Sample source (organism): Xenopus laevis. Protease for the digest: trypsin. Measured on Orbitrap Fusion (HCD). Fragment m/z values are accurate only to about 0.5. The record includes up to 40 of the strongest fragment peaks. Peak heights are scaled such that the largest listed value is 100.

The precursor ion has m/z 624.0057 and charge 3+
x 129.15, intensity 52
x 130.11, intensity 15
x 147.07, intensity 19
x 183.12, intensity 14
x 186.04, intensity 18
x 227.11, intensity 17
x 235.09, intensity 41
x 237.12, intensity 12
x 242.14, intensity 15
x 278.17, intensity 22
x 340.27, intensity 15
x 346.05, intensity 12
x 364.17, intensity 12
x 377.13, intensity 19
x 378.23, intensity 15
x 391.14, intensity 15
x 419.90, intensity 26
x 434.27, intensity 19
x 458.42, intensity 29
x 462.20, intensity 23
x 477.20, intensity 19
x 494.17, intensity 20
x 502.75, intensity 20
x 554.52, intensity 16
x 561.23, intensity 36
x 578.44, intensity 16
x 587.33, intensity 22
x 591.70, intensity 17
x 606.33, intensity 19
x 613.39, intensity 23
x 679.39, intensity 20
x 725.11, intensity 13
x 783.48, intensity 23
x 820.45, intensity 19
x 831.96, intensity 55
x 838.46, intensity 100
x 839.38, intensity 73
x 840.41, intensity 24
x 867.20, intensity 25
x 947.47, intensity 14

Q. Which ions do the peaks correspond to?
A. 147.07 [y1]; 278.17 [y2]; 377.13 [y3]; 838.46 [y7]; 419.90 [y7(2+)]; 867.20 [y15(2+)]; 578.44 [y15(3+)]; 235.09 [b2]; 364.17 [b3]; 477.20 [b4]; 129.15 [y1-18]; 820.45 [y7-18]; 458.42 [b8-18(2+)]; 613.39 [b11-18(2+)]; 346.05 [b6(2+) or b3-18]

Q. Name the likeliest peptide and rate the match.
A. HPELVDKNVPNLHVMK
Match confidence: 0.99
Could also be: none in contention

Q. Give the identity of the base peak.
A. What appears at m/z 838.46 is y7, namely the last 7 residues (PNLHVMK), charge 1+.

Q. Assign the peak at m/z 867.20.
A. That peak, m/z 867.20, is y15(2+): the last 15 residues (PELVDKNVPNLHVMK), charge 2+.